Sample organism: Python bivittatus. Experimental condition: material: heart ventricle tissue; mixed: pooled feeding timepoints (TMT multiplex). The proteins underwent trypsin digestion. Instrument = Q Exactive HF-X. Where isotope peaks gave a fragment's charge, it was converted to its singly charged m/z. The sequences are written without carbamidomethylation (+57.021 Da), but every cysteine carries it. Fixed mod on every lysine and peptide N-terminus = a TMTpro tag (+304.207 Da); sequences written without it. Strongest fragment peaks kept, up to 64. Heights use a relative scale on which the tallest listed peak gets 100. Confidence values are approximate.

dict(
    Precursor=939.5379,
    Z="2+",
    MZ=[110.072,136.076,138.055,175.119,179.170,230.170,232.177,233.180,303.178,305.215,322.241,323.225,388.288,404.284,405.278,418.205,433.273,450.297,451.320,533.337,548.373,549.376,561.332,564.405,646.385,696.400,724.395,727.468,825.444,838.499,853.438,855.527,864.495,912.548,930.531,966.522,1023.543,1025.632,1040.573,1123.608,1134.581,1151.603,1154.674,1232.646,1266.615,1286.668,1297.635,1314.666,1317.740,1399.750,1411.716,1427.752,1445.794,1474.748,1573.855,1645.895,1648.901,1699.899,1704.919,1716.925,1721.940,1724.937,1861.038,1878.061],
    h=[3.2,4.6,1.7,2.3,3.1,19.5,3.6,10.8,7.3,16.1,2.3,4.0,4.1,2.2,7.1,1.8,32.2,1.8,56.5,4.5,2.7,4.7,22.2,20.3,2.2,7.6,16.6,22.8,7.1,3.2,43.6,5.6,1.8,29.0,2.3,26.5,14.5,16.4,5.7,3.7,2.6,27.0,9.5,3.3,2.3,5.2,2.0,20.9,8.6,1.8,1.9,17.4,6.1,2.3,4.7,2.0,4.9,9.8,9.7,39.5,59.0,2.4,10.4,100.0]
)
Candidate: QQYELGQYIK (confident, 99%)
Mods: only the fixed ones | Formula: C74[13C]14H138N16[15N]4O24 | Monoisotopic mass: 1877.0544 Da | Matched intensity: 70% | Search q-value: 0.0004 | Observed mass: 1877.061 Da | Order not shown by the fragments: none
Explained peaks:
y1 +K	451.320
y2 +I	564.405
y3 +Y	727.468
y4 +Q	855.527
y5 +G	912.548
y6 +L	1025.632
y7 +E	1154.674
y8 +Y	1317.740
y9 +Q	1445.794
b1 +Q	433.273
b2 +Q	561.332
b3 +Y	724.395
b4 +E	853.438
b5 +L	966.522
b6 +G	1023.543
b7 +Q	1151.603
b8 +Y	1314.666
b9 +I	1427.752
y4-NH3	838.499
b7-NH3	1134.581
b8-NH3	1297.635
a1	405.278
a2	533.337
a3	696.400
a4	825.444
a7	1123.608
a8	1286.668
a9	1399.750
precursor-H2O²⁺	930.531
precursor	1878.061
imm Y	136.076
intact tag	305.215